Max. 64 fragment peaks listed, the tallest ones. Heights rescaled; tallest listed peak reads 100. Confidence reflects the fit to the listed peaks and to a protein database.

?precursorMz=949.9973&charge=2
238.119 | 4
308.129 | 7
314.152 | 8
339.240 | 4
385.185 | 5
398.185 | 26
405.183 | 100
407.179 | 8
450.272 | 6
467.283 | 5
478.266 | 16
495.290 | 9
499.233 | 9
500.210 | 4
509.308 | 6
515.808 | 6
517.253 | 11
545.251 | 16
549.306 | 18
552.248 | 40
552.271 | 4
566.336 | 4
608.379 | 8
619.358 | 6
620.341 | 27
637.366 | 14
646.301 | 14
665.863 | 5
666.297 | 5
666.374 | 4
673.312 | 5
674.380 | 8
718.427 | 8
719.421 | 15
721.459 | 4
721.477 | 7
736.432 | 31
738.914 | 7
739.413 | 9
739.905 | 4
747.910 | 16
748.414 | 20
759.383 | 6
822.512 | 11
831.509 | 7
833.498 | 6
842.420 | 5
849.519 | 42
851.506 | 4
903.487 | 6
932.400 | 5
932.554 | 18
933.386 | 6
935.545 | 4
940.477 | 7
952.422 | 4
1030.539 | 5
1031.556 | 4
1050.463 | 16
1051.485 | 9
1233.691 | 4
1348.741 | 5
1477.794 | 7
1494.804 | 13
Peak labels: 308.129 y3, 405.183 y4, 552.248 y5, 666.297 y6, 1050.463 y9, 495.290 b5, 566.336 b6, 637.366 b7, 736.432 b8, 849.519 b9, 1233.691 b12, 1494.804 b14, 932.400 y8-17, 478.266 b5-17, 549.306 b6-17, 619.358 b7-18, 620.341 b7-17, 718.427 b8-18, 719.421 b8-17, 831.509 b9-18, 932.554 b10-18, 1477.794 b14-17, 385.185 int(TPW), 398.185 int(PWN), 499.233 int(TPWN), 509.308 int(PIGVAA), 545.251 int(PWNF)
Best match: QPIGVAAVITPWNFPSAM
Assignment confidence: high
Chemical formula: C89H135N21O23S | Monoisotopic mass: 1897.9760 Da | Mass error: +2.1 ppm | Cleavages seen: 9 of 17 | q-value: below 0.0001 | From protein: Succinate-semialdehyde dehydrogenase, mitochondrial (ALDH5A1, P51649) | Residues: 193-210 | Observed mass: 1897.980 Da | Order taken from the database: Q1-V5, T10-W12, S16-M18

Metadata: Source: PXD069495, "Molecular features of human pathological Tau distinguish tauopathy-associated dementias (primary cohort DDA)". Sample species: Homo sapiens. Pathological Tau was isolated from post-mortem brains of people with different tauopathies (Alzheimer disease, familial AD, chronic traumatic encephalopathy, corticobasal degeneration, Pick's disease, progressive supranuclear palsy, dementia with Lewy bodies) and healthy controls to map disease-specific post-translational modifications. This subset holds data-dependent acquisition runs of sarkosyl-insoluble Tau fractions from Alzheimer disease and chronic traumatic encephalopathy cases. Experimental condition: material: cerebral cortex; clinical group: Alzheimer disease; extract: sarkosyl-insoluble fraction. Protein cleavage by trypsin. Instrument of acquisition: timsTOF Pro.